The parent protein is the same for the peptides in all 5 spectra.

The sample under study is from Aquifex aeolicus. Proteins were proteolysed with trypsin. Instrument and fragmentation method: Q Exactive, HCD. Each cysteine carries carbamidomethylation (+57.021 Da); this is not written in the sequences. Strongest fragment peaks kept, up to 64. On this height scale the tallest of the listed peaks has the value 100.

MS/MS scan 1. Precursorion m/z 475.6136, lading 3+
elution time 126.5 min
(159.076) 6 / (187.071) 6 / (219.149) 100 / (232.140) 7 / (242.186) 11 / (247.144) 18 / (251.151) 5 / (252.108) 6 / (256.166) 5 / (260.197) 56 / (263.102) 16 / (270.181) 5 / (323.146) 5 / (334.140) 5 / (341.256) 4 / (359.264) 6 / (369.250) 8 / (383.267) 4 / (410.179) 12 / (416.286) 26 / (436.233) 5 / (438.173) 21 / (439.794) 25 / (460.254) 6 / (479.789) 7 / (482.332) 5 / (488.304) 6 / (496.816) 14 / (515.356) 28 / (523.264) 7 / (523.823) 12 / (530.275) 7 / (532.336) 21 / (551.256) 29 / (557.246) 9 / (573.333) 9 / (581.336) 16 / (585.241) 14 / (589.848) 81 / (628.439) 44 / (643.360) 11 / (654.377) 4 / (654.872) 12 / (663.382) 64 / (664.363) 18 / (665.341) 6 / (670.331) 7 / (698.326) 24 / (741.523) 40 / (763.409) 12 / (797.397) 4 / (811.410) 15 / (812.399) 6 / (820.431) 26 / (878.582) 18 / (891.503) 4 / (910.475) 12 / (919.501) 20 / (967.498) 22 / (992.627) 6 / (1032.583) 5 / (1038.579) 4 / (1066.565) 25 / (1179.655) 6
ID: VFDANHLIVGVLK
Confidence: 0.99
Other candidates: none
Assignments:
y2+	260.197
y3+	359.264
y4+	416.286
y5+	515.356
y6+	628.439
y7+	741.523
y8+	878.582
y8++	439.794
y9+	992.627
y9++	496.816
y10++	532.336
y11++	589.848
y12++	663.382
b2+	247.144
b7+	797.397
b8+	910.475
b10+	1066.565
y2-H2O+	242.186
y3-H2O+	341.256
y9-NH3++	488.304
y10-NH3++	523.823
y11-NH3++	581.336
y12-H2O++	654.377
y12-NH3++	654.872
a2+	219.149
a10+	1038.579
internal DA-CO	159.076
internal DA	187.071
internal HL	251.151
internal NH	252.108
internal VGV	256.166
internal FD	263.102
internal IVG	270.181
internal ANH	323.146
internal FDA	334.140
internal IVGV	369.250
internal LIVG	383.267
internal ANHL	436.233
internal DANH	438.173

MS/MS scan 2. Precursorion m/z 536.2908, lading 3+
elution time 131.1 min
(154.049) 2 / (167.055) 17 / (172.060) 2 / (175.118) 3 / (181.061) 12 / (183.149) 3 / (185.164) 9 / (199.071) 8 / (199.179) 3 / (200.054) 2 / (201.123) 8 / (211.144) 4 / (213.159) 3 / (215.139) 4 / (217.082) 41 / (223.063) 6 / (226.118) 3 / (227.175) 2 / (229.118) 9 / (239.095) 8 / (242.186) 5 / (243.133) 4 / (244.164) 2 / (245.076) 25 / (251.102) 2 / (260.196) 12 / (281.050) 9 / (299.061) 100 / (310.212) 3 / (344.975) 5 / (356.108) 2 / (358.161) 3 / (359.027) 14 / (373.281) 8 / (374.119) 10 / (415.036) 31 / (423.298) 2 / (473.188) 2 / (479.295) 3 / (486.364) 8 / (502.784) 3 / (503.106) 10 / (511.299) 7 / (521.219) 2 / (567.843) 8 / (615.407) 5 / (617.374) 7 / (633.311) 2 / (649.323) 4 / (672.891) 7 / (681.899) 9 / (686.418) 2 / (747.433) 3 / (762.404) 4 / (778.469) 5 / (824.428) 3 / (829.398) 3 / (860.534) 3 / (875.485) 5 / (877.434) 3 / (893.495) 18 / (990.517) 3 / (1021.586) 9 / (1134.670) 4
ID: DEEVLKDYEILLK
Confidence: 0.99
Other candidates: none
Assignments:
y2+	260.196
y3+	373.281
y4+	486.364
y5+	615.407
y6+	778.469
y7+	893.495
y8+	1021.586
y8++	511.299
y9+	1134.670
y9++	567.843
y10++	617.374
y11++	681.899
b2+	245.076
b3+	374.119
b4+	473.188
b7+	829.398
y2-H2O+	242.186
y7-H2O+	875.485
y8-NH3++	502.784
y11-H2O++	672.891
b3-H2O+	356.108
a2+	217.082
internal EEV	358.161

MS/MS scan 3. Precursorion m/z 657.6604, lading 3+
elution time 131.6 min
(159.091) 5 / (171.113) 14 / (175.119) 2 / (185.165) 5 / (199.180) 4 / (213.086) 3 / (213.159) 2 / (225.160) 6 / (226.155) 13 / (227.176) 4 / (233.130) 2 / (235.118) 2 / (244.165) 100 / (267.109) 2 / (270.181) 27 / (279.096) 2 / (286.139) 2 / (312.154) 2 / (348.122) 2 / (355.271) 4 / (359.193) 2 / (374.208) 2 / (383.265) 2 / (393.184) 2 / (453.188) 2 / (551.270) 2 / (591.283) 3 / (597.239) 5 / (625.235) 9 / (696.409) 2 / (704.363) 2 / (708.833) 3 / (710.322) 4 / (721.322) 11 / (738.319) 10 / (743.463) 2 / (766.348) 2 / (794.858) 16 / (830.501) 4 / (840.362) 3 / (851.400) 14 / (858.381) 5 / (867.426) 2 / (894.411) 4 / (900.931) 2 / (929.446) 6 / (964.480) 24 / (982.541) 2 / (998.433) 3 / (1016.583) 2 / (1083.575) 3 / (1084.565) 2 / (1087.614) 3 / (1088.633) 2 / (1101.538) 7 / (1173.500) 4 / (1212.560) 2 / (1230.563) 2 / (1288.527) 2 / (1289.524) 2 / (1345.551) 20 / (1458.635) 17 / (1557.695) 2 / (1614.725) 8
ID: LGVLGDWEHPYLTMDPK
Confidence: 0.99
Other candidates: none
Assignments:
y2+	244.165
y3+	359.193
y5+	591.283
y6+	704.363
y7+	867.426
y8+	964.480
y9+	1101.538
y9++	551.270
y11++	708.833
y12++	766.348
y13++	794.858
y14++	851.400
y15++	900.931
y16++	929.446
b2+	171.113
b3+	270.181
b4+	383.265
y2-H2O+	226.155
y10-H2O+	1212.560
a4+	355.271
internal VL-CO	185.165
internal DP	213.086
internal VL	213.159
internal HP	235.118
internal EH	267.109
internal LGD	286.139
internal TMD	348.122
internal PYL	374.208
internal WEH	453.188
internal PYLTMD	721.322
W immonium	159.091

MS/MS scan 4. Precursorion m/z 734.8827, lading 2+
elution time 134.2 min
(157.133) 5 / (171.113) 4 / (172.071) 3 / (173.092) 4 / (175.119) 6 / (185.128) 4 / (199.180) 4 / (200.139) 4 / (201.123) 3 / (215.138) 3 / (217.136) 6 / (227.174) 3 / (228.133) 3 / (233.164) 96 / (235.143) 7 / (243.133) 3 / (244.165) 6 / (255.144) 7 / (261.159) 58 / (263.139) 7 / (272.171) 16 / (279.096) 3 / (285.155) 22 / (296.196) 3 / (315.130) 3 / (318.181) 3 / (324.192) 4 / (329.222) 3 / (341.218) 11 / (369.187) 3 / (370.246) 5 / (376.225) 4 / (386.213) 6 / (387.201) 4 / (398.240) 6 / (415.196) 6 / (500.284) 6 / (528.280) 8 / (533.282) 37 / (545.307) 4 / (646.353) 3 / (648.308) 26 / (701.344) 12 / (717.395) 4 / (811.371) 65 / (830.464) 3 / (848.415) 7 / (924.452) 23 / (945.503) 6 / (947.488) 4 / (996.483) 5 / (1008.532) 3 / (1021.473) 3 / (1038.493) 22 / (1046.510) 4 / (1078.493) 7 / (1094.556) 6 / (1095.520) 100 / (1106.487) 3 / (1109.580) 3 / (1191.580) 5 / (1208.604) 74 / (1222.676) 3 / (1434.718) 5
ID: FIIGNLYDFNPR
Confidence: 0.99
Other candidates: none
Assignments:
y1+	175.119
y2+	272.171
y3+	386.213
y4+	533.282
y5+	648.308
y6+	811.371
y7+	924.452
y8+	1038.493
y9+	1095.520
y10+	1208.604
b2+	261.159
b5+	545.307
y2-NH3+	255.144
y3-NH3+	369.187
y8-NH3+	1021.473
y9-NH3+	1078.493
y10-NH3+	1191.580
b5-NH3+	528.280
a2+	233.164
internal IG	171.113
internal GN	172.071
internal II-CO	199.180
internal NL-CO	200.139
internal II	227.174
internal NL	228.133
internal YD	279.096
internal IGN	285.155
internal IIGN	398.240
Likely co-fragmented peptide: VYLFVFPGGDVEK/2 at m/z 735.39, with b2+ 263.139, b3+ 376.225, y7+ 701.344, y8+ 848.415, y10+ 1094.556

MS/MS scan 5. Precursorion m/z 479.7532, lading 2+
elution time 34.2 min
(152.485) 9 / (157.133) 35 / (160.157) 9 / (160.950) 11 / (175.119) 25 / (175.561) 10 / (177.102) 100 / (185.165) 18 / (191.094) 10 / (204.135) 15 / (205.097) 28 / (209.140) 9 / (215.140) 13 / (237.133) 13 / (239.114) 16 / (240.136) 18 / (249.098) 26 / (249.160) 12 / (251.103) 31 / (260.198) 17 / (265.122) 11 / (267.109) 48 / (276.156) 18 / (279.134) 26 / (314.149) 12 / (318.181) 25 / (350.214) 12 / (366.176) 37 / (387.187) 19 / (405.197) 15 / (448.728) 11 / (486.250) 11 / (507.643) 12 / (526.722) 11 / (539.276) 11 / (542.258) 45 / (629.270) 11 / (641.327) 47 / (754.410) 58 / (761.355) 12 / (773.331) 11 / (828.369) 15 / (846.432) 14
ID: GFLVHEEK
Confidence: 0.99
Other candidates: none
Assignments:
y2+	276.156
y3+	405.197
y4+	542.258
y5+	641.327
y6+	754.410
b2+	205.097
b3+	318.181
y3-H2O+	387.187
a2+	177.102
internal VHE	366.176

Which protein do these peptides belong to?
Isoleucine--tRNA ligase (ileS, O66651).

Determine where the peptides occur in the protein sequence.
LGVLGDWEHPYLTMDPK (149-165), VFDANHLIVGVLK (389-401), GFLVHEEK (404-411), FIIGNLYDFNPR (683-694), DEEVLKDYEILLK (825-837).

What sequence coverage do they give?
7%, that is 63 of 956 residues.